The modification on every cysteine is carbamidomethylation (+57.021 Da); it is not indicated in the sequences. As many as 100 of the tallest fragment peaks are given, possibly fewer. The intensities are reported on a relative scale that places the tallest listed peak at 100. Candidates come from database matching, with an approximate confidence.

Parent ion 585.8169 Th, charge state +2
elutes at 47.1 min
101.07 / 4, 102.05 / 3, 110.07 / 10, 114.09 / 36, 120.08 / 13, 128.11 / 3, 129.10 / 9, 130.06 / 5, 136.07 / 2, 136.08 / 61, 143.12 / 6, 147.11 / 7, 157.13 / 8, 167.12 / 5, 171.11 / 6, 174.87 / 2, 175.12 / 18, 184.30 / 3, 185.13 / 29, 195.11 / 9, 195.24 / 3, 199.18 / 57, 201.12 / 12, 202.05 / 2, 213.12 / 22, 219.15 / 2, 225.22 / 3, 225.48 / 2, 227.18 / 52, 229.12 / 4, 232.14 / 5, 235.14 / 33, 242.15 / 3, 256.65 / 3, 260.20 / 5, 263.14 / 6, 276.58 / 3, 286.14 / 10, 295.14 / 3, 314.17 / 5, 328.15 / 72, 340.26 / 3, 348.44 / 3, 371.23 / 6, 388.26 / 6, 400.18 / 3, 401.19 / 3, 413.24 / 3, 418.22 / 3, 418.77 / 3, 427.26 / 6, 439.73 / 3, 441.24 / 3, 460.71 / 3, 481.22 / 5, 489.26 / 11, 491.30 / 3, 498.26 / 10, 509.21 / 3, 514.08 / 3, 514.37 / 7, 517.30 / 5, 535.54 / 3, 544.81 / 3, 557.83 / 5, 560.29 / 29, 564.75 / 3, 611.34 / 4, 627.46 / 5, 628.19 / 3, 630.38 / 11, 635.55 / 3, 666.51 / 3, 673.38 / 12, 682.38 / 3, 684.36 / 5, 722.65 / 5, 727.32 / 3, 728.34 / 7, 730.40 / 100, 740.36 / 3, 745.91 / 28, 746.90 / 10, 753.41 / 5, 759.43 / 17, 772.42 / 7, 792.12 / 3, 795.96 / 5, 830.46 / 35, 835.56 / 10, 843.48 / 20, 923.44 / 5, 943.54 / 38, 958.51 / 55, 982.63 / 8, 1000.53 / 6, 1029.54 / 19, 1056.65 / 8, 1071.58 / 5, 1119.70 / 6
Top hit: (ac)-VADIGLAAWGR
Match confidence: 99%
Molecular formula: C53H83N15O15 | Calculated mass: 1169.6193 Da | Mass error: -0.1 ppm | Backbone bonds with an ion: 10 of 10
Fragment matches:
730.40,y7
328.15,b3
958.51,y9
114.09,a1
560.29,y5
185.13,a2
213.12,b2
843.48,y8
1029.54,y10
175.12,y1
673.38,y6
201.12,int DI-CO
489.26,y4
286.14,int DIG
498.26,b5
195.11,b2-H2O
171.11,int IG
143.12,int IG-CO
232.14,y2
753.41,b8
611.34,b6
229.12,int DI
682.38,b7
242.15,int GLA
418.22,y3
401.19,y3-NH3

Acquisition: Organism(s): Homo sapiens. Proteins were digested with trypsin. Fragmentation technique: HCD.